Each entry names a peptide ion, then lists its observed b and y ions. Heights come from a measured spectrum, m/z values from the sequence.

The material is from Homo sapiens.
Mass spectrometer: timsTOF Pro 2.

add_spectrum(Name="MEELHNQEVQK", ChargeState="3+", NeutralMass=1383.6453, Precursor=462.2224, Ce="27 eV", msms=[
    (261.090,52,"b2+"),
    (275.171,50,"y2+"),
    (390.133,83,"b3+"),
    (441.725,82,"y7++"),
    (498.267,88,"y8++"),
    (503.282,53,"y4+"),
    (562.788,91,"y9++"),
    (627.310,100,"y10++"),
    (631.341,83,"y5+"),
    (745.384,36,"y6+"),
    (882.377,48,"b7+"),
    (882.443,70,"y7+")
])

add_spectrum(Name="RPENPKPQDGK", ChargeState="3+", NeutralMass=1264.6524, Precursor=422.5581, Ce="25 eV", msms=[
    (319.161,61,"y3+"),
    (383.204,75,"b3+"),
    (410.227,87,"b7++"),
    (447.220,79,"y4+"),
    (497.247,100,"b4+"),
    (531.770,68,"b9++"),
    (544.273,82,"y5+"),
    (594.299,26,"b5+"),
    (722.394,45,"b6+"),
    (769.420,27,"y7+")
])

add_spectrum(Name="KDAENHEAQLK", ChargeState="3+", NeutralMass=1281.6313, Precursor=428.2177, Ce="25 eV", msms=[
    (420.222,46,"y7++"),
    (459.293,32,"y4+"),
    (484.743,82,"y8++"),
    (512.228,44,"b9++"),
    (558.252,25,"b5+"),
    (568.770,60,"b10++"),
    (577.775,100,"y10++"),
    (588.335,27,"y5+"),
    (725.394,19,"y6+"),
    (968.480,34,"y8+")
])

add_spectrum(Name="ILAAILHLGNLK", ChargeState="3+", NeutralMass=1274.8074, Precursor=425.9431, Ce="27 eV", msms=[
    (431.261,93,"y4+"),
    (482.334,44,"b5+"),
    (489.808,71,"y9++"),
    (544.345,70,"y5+"),
    (681.404,100,"y6+"),
    (794.488,74,"y7+")
])

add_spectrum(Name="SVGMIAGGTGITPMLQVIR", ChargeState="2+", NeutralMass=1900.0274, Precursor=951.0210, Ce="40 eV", msms=[
    (244.129,76,"b3+"),
    (375.170,39,"b4+"),
    (387.271,69,"y3+"),
    (488.254,58,"b5+"),
    (515.330,32,"y4+"),
    (559.291,7,"b6+"),
    (616.312,27,"b7+"),
    (628.414,15,"y5+"),
    (673.334,60,"b8+"),
    (774.381,85,"b9+"),
    (831.403,28,"b10+"),
    (856.507,100,"y7+"),
    (944.487,53,"b11+"),
    (957.555,51,"y8+"),
    (1045.535,58,"b12+"),
    (1070.639,36,"y9+"),
    (1127.661,69,"y10+"),
    (1228.708,30,"y11+"),
    (1285.730,28,"y12+"),
    (1342.751,49,"y13+"),
    (1413.788,31,"y14+")
])

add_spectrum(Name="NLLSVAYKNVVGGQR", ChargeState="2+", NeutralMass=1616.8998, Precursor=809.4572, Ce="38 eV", msms=[
    (228.134,48,"b2+"),
    (303.178,54,"y2+"),
    (341.218,69,"b3+"),
    (428.250,66,"b4+"),
    (527.319,26,"b5+"),
    (598.356,37,"b6+"),
    (615.357,45,"y6+"),
    (761.419,30,"b7+"),
    (857.495,34,"y8+"),
    (1003.557,28,"b9+"),
    (1020.559,55,"y9+"),
    (1091.596,100,"y10+"),
    (1190.664,35,"y11+"),
    (1277.696,35,"y12+"),
    (1315.737,40,"b13+"),
    (1390.780,40,"y13+"),
    (1443.795,25,"b14+")
])

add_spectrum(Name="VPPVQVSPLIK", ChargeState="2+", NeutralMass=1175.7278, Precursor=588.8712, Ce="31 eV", msms=[
    (521.308,100,"b5+"),
    (557.366,18,"y5+"),
    (656.434,42,"y6+"),
    (784.493,82,"y7+"),
    (883.561,57,"y8+"),
    (917.545,69,"b9+"),
    (980.614,84,"y9+")
])

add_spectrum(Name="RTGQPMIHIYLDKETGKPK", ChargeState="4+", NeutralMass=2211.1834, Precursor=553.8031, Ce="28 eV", msms=[
    (244.166,62,"y2+"),
    (258.156,40,"b2+"),
    (270.648,55,"b5++"),
    (315.178,40,"b3+"),
    (429.282,48,"y4+"),
    (443.236,48,"b4+"),
    (461.240,40,"b8++"),
    (508.293,39,"y9++"),
    (517.782,43,"b9++"),
    (530.330,45,"y5+"),
    (589.824,57,"y10++"),
    (659.372,55,"y6+"),
    (671.329,70,"b6+"),
    (713.369,41,"b12++"),
    (714.896,44,"y12++"),
    (771.438,65,"y13++"),
    (784.413,32,"b7+"),
    (836.958,54,"y14++"),
    (885.485,100,"y15++"),
    (920.972,26,"b16++"),
    (921.472,4,"b8+"),
    (1015.578,28,"y9+"),
    (1291.726,59,"y11+")
])

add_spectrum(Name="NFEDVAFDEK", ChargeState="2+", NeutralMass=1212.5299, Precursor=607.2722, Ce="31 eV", msms=[
    (276.155,100,"y2+"),
    (391.161,39,"b3+"),
    (391.182,66,"y3+"),
    (538.251,70,"y4+"),
    (605.257,50,"b5+"),
    (609.288,97,"y5+"),
    (676.294,45,"b6+"),
    (708.356,44,"y6+"),
    (823.362,98,"b7+"),
    (823.383,55,"y7+"),
    (952.426,72,"y8+"),
    (1099.494,20,"y9+")
])

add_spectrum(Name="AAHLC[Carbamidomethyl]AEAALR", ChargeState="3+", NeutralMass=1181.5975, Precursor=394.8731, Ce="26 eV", msms=[
    (280.140,58,"b3+"),
    (288.203,56,"y2+"),
    (359.240,60,"y3+"),
    (393.224,50,"b4+"),
    (430.277,100,"y4+"),
    (553.255,35,"b5+"),
    (559.320,42,"y5+"),
    (624.292,49,"b6+"),
    (630.357,35,"y6+"),
    (753.335,43,"b7+"),
    (790.388,47,"y7+")
])

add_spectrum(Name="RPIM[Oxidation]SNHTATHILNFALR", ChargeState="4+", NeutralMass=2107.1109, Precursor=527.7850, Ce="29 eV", msms=[
    (359.240,42,"y3+"),
    (426.711,39,"b7++"),
    (492.293,54,"y8++"),
    (506.309,18,"y4+"),
    (563.277,34,"b10++"),
    (620.352,69,"y5+"),
    (631.807,100,"b11++"),
    (697.389,39,"y12++"),
    (733.436,18,"y6+"),
    (846.520,18,"y7+"),
    (953.462,25,"b8+"),
    (1084.626,15,"y9+")
])

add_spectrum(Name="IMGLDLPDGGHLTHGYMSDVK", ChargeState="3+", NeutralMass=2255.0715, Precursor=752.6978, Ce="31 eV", msms=[
    (245.132,49,"b2+"),
    (302.153,44,"b3+"),
    (415.237,39,"b4+"),
    (530.264,44,"b5+"),
    (643.348,48,"b6+"),
    (758.846,51,"y14++"),
    (807.372,100,"y15++"),
    (863.914,69,"y16++"),
    (921.428,28,"y17++"),
    (969.471,48,"b10+"),
    (977.970,40,"y18++"),
    (1005.956,51,"b19++"),
    (1006.481,67,"y19++"),
    (1037.472,20,"y9+"),
    (1072.001,48,"y20++")
])